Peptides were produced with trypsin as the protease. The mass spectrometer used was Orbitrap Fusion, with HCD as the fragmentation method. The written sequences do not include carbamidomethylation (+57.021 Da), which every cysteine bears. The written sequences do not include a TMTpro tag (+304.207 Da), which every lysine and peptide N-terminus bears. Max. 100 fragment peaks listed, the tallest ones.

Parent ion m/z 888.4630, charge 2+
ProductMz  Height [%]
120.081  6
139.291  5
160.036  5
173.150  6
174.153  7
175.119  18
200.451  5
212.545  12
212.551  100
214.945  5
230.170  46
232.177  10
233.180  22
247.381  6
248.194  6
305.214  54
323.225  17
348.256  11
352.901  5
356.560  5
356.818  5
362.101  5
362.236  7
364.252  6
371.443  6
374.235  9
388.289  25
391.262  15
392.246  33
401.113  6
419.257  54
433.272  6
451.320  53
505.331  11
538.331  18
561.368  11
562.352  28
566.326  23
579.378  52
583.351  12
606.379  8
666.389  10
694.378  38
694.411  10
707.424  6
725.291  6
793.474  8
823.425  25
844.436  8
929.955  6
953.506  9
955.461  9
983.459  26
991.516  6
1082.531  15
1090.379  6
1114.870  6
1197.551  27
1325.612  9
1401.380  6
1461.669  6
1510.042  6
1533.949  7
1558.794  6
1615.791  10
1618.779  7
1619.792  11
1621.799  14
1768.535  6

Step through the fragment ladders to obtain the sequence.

Precursor (2+) at m/z 888.4630: neutral mass 1774.911 Da.

y ladder from the C-terminus, baseline water + proton = 19.018:
y1 451.320: +432.302 = K(+304.21)
y2 579.378: +128.058 = Q
y3 694.411: +115.033 = D
y4 793.474: +99.063 = V
y5 953.506: +160.032 = C(+57.02)
Step from the final y ion to the whole peptide (MH+): 822.41 = an unassigned stretch

Stepping through the b ions from the N-terminus, beginning from a proton (1.007):
b1 419.257: +418.250 = N with the terminal +304.21
b2 566.326: +147.069 = F
b3 694.378: +128.052 = Q
b4 823.425: +129.047 = E
b5 983.459: +160.034 = C(+57.02)
b6 1082.531: +99.072 = V
b7 1197.551: +115.020 = D
b8 1325.612: +128.061 = Q
Taking water and the last b ion from MH+ leaves 432.30 = K(+304.21)

The peptide NFQECVDQK is the match, with a theoretical mass of 1774.917 Da.

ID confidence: 0.99
Fragment assignments:
120.081  imm. F
305.214  whole tag
391.262  a1
419.257  b1
451.320  y1
538.331  a2
561.368  y2-H2O
562.352  y2-NH3
566.326  b2
579.378  y2
666.389  a3
694.378  b3
694.411  y3
793.474  y4
823.425  b4
953.506  y5
955.461  a5
983.459  b5
1082.531  b6
1197.551  b7
1325.612  b8